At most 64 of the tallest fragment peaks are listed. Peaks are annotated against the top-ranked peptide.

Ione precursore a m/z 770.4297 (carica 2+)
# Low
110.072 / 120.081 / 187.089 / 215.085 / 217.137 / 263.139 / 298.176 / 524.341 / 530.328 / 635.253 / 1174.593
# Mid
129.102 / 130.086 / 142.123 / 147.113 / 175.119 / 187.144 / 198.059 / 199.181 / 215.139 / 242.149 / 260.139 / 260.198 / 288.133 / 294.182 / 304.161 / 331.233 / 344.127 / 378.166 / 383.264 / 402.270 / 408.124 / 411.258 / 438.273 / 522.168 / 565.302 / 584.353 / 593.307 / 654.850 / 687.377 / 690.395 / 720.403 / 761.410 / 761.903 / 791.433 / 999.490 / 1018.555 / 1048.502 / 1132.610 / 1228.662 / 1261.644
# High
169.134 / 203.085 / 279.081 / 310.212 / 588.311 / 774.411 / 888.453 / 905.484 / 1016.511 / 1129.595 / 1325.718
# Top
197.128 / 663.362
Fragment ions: y1 +R at 175.119; y2 +E at 304.161; y5 +GNL at 588.311; y6 +V at 687.377; y7 +S at 774.411; y8 +N at 888.453; y9 +Q at 1016.511; y10 +I at 1129.595; y10^2 at 565.302; y11 +V at 1228.662; y12 +P at 1325.718; y12^2 at 663.362; b2 +LT at 215.139; b4 +PV at 411.258; b5 +I at 524.341; y9-NH3 at 999.490; y12-NH3^2 at 654.850; b2-H2O at 197.128; b3-H2O at 294.182; a2 at 187.144; a4 at 383.264; IQ internal at 242.149; TPV internal at 298.176; PVI internal at 310.212; PVIQ internal at 438.273
Rank 1: LTPVIQNSVGNLER - 0.99
Formula: C66H114N20O22 | Monoisotopic mass: 1538.8417 Da | Precursor error: +2.1 ppm | Bond coverage: 10 of 13 | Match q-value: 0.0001 | Precursor neutral mass: 1538.845 Da
Likely co-fragmented peptide: M[Oxidation]MENINNFQAAIK (2+), giving y1 at 147.113; y2 at 260.198; b2 at 279.081; y3 at 331.233; y4 at 402.270; b3 at 408.124; b4 at 522.168; y5 at 530.328; b5 at 635.253; y8 at 905.484; y10 at 1132.610; y11 at 1261.644

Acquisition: This one is from Psylliodes chrysocephalus. Sample details: material: whole body, adult females (pool of 4). The peptides come from proteins digested with trypsin. The spectra come from Q Exactive, and fragmentation was by HCD.